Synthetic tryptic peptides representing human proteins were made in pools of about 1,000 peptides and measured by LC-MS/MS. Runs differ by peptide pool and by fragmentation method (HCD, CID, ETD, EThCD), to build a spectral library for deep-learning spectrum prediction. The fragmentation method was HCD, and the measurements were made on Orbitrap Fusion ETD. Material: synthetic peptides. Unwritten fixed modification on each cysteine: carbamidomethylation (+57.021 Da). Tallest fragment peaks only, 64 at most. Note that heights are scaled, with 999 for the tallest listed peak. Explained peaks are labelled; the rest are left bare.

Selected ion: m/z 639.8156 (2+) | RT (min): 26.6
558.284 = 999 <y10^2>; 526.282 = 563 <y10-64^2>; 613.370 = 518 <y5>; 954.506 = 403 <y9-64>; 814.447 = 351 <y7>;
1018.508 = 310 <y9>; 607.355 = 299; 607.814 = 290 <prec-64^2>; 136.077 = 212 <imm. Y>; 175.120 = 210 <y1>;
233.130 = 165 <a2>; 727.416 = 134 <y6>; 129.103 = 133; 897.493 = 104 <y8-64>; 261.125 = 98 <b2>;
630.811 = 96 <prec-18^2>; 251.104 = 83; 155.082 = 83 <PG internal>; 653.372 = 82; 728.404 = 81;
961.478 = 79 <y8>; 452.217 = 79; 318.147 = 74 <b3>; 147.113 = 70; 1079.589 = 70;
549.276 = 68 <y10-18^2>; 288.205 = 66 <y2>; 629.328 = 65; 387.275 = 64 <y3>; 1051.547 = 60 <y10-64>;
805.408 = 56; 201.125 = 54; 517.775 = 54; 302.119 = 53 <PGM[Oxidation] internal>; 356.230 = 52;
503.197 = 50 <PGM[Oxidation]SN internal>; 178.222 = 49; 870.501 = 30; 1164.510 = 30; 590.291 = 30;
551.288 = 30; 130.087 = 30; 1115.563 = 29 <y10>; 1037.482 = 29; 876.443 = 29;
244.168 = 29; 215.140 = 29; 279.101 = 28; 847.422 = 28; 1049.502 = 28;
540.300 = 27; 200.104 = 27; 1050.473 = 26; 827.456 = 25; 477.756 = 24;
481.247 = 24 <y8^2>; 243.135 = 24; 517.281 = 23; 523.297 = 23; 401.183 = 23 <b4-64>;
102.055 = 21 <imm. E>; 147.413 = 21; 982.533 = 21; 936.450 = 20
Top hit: YPGM[Oxidation]SNPEVIR [0.99]
Theoretical neutral mass: 1277.6074 Da; Precursor neutral mass: 1277.617 Da; Order not fixed by the main ion series: P7-E8